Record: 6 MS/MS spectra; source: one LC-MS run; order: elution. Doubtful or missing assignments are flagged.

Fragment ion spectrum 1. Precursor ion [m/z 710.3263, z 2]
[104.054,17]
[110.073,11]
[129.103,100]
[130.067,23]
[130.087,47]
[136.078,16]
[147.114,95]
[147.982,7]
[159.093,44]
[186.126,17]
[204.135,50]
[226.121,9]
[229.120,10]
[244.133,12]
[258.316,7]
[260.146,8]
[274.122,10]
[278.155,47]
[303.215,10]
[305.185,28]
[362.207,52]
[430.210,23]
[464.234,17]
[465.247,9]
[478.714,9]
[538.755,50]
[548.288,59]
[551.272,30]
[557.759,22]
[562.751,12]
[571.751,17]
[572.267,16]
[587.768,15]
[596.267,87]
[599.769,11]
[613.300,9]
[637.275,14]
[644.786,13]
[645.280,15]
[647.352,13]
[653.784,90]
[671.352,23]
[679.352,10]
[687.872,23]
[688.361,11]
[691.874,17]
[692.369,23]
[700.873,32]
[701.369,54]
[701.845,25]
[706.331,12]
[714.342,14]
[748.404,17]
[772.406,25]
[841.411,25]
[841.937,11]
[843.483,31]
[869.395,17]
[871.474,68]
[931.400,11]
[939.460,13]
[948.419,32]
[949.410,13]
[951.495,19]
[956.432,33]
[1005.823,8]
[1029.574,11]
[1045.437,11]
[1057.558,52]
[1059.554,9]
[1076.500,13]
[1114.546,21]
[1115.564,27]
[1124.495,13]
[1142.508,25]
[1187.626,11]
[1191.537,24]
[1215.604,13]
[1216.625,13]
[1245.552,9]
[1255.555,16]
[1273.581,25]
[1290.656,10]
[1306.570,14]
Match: LDDKD[-18.0106]HYSWMK (very likely, 90%)
Fragment ions: 104.054 immonium M, 110.073 immonium H, 129.103 y1-H2O, 130.087 y1-NH3, 136.078 immonium Y, 147.114 y1, 159.093 immonium W, 229.120 b2, 260.146 y2-H2O, 278.155 y2, 464.234 y3, 478.714 b8^2, 538.755 y8^2, 551.272 y4, 562.751 b9-H2O^2, 571.751 b9^2, 587.768 y9-NH3^2, 596.267 y9^2, 637.275 b10^2, 644.786 y10-H2O^2, 645.280 y10-NH3^2, 653.784 y10^2, 706.331 b6, 714.342 y5, 869.395 b7, 931.400 y7-NH3, 948.419 y7, 956.432 b8, 1076.500 y8, 1124.495 b9-H2O, 1142.508 b9, 1191.537 y9, 1255.555 b10-H2O, 1306.570 y10

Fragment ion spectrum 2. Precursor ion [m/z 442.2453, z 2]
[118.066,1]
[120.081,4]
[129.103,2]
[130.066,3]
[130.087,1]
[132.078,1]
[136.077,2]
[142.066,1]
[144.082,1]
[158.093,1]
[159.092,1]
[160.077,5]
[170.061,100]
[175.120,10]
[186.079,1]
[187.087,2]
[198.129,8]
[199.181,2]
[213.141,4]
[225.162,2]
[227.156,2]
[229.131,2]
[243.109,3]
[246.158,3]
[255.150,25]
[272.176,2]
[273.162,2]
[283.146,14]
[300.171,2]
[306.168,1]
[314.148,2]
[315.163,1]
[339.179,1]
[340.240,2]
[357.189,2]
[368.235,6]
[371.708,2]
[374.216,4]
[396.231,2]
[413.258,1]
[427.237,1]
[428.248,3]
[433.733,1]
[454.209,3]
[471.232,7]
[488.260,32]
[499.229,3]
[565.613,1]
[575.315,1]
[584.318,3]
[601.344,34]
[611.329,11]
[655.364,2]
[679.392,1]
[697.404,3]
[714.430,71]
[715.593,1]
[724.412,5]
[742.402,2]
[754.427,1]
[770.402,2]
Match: no confident match

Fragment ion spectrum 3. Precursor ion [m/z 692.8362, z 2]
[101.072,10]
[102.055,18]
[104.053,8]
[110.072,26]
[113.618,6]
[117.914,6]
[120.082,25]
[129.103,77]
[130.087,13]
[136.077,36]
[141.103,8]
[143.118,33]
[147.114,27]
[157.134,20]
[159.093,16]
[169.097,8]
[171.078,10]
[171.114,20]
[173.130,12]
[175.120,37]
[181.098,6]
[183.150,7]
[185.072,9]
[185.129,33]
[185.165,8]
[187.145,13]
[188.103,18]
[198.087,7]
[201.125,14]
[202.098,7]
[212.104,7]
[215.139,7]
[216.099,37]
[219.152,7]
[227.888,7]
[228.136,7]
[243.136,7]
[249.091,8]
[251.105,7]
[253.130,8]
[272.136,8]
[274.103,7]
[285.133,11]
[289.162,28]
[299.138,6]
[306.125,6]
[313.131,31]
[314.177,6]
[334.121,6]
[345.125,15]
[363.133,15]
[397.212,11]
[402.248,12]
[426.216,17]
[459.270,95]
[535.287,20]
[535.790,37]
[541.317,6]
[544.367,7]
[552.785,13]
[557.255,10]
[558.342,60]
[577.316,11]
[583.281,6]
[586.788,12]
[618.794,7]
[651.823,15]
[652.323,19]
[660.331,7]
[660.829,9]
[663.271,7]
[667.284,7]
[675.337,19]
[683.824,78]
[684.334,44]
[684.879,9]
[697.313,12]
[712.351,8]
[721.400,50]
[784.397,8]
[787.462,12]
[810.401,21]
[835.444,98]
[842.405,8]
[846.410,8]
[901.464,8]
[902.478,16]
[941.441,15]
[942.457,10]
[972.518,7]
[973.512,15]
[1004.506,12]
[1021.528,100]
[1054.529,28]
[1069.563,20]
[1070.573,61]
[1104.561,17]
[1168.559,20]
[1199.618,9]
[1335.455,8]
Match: NTM[+15.9949]WNYVGINR with an M+1 precursor (near certain, 99%)
Fragment ions: 104.053 immonium M, 136.077 immonium Y, 159.093 immonium W, 175.120 y1, 188.103 a2, 198.087 b2-H2O, 216.099 b2, 272.136 y2-NH3, 289.162 y2, 299.138 b3-CH4SO, 345.125 b3-H2O, 363.133 b3, 402.248 y3, 459.270 y4, 541.317 y5-NH3, 558.342 y5, 660.331 prec-CH4SO^2, 660.829 prec-CH4SO^2 M+1, 683.824 prec-NH3^2, 721.400 y6, 835.444 y7, 1004.506 y8-NH3, 1021.528 y8, 1104.561 y9-CH4SO, 1168.559 y9

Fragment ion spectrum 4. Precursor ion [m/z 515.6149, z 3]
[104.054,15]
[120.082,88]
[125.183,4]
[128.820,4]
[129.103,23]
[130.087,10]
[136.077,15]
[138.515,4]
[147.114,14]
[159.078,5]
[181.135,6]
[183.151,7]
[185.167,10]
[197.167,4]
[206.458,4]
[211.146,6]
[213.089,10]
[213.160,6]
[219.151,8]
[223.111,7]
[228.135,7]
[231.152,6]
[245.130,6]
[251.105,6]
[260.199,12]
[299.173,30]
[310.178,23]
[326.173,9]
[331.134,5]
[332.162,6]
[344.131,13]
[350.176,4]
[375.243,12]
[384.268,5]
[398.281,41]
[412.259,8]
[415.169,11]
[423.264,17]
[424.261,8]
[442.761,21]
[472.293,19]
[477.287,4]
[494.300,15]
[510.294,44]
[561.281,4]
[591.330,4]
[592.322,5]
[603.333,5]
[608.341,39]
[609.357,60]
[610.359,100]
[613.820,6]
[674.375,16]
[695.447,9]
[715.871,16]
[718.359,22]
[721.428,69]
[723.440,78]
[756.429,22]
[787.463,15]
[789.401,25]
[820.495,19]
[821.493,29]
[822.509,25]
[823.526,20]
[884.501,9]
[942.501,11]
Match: KVFPMN[+0.9840]AFVSYLK (near certain, 99%)
Fragment ions: 104.054 immonium M, 120.082 immonium F, 129.103 y1-H2O, 130.087 y1-NH3, 136.077 immonium Y, 147.114 y1, 211.146 b2-NH3, 228.135 b4-NH3^2, 260.199 y2, 344.131 int PMN[+0.9840], 375.243 b3, 415.169 int PMN[+0.9840]A, 423.264 y3, 472.293 b4, 510.294 y4, 603.333 b5, 609.357 y5, 718.359 b6, 756.429 y6, 789.401 b7, 942.501 y8

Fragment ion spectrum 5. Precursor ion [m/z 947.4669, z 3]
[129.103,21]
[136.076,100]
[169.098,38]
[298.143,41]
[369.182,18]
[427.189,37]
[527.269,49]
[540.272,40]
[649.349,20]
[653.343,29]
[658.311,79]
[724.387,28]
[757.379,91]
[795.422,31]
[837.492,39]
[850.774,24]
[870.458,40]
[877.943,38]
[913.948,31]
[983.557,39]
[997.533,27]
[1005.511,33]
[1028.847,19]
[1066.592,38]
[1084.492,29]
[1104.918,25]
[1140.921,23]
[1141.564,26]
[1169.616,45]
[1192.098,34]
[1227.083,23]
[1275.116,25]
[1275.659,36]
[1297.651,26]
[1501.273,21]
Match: AGYPAEEILAAAEEQQADLIVMGTHGR (very likely, 90%)
Fragment ions: 136.076 immonium Y, 169.098 int PA, 298.143 int PAE, 527.269 y5, 540.272 int PAEEI, 649.349 y12^2, 658.311 y6, 757.379 y7, 870.458 y8, 877.943 y16^2, 983.557 y9, 1005.511 y19^2, 1169.616 y11, 1275.116 y24^2, 1297.651 y12

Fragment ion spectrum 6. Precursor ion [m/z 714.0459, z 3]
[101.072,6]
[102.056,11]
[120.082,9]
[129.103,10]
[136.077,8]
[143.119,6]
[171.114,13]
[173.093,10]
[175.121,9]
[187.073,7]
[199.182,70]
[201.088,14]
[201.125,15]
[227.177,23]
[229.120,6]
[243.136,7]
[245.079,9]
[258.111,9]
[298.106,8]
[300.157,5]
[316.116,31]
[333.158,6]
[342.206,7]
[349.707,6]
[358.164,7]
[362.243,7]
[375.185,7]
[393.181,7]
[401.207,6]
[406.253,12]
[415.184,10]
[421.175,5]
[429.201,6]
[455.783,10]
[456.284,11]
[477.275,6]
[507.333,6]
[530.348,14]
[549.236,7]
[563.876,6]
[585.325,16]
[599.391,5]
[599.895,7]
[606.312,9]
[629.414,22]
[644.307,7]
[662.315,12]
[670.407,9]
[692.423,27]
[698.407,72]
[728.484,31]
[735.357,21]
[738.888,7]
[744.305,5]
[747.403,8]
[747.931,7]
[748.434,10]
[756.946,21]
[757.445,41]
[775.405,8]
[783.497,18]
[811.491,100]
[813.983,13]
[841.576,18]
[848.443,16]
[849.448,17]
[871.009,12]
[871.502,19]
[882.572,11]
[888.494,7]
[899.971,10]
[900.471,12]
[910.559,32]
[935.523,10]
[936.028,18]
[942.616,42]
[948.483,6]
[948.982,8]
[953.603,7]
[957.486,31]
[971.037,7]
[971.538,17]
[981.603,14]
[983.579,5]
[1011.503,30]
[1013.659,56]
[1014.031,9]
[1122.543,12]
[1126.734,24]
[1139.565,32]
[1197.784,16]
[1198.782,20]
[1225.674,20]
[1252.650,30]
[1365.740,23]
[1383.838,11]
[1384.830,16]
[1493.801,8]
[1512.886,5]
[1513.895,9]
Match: LLDTGFQLLQYLEEDSKK (near certain, 99%)
Fragment ions: 101.072 immonium Q, 102.056 immonium E, 120.082 immonium F, 129.103 y1-H2O, 136.077 immonium Y, 199.182 a2, 227.177 b2, 333.158 int GFQ, 342.206 b3, 362.243 y3, 421.175 int DTGF, 477.275 y4, 606.312 y5, 735.357 y6, 738.888 y12-NH3^2, 747.403 y12^2, 775.405 b7, 848.443 y7, 849.448 y14^2, 888.494 b8, 899.971 y15^2, 900.471 y15^2 M+1, 948.483 y16-H2O^2, 948.982 y16-NH3^2, 957.486 y16^2, 1011.503 y8, 1014.031 y17^2, 1122.543 y9-NH3, 1139.565 y9, 1252.650 y10, 1365.740 y11, 1493.801 y12

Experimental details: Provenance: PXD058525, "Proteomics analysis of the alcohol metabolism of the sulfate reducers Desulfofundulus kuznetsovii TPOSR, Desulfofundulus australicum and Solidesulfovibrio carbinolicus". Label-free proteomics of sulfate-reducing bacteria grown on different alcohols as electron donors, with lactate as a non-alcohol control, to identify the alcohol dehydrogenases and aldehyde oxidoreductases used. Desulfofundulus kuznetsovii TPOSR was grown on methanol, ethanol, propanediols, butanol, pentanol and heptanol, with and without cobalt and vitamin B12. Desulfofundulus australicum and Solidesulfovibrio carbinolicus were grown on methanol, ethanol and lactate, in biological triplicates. Conditions of this sample: material: cells; genotype: wild type; treatment: electron donor: methanol; dose: 20 mM; medium: sulfate basal medium with cobalt and vitamin B12; time: mid-exponential phase. Protein digestion was performed with trypsin. Note that the data were acquired on Orbitrap Exploris 480 with HCD fragmentation.